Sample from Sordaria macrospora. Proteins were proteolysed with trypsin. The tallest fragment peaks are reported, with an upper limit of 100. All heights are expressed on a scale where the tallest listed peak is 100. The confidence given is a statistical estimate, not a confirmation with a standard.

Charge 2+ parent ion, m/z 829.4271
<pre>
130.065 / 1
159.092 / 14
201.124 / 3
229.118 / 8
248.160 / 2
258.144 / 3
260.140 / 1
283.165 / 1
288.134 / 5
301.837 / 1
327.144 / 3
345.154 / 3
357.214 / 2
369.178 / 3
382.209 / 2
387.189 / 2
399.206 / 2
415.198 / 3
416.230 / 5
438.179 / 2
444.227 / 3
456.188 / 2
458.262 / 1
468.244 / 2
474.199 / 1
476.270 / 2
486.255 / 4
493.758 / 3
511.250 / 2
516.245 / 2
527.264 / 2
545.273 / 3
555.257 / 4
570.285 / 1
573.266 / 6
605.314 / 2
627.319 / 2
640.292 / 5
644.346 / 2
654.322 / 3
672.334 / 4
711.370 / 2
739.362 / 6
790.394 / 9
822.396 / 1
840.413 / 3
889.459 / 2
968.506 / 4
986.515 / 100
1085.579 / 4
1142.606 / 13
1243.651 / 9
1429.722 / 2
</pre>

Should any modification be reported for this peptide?
None.

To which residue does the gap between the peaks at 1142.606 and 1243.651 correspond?
They sit 101.045 apart, and that matches threonine (T) (residue mass 101.048).

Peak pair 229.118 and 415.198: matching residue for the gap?
They sit 186.080 apart, and that matches tryptophan (W) (residue mass 186.079).

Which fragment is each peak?
159.09 imm(W)
201.12 a2+
229.12 b2+
248.16 y2+
258.14 int TGV
260.14 int WT-CO
288.13 int WT
327.14 int WTG-H2O
345.15 int WTG
382.21 int PVGQ
387.19 y7-NH3++
415.20 b3+
444.23 int WTGV
458.26 y4-H2O+
474.20 int EWTG
476.27 y4+
493.76 y9++
511.25 int PVGQE
516.25 b4+
545.27 a5+
555.26 b5-H2O+
573.27 b5+
605.31 y5+
640.29 int PVGQEE
654.32 b6-H2O+
672.33 b6+
790.39 y7+
889.46 y8+
968.51 y9-H2O+
986.52 y9+
1085.58 y10+
1142.61 y11+
1243.65 y12+
1429.72 y13+

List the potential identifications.
1. VEWTGVPVGQEEVTK - 0.99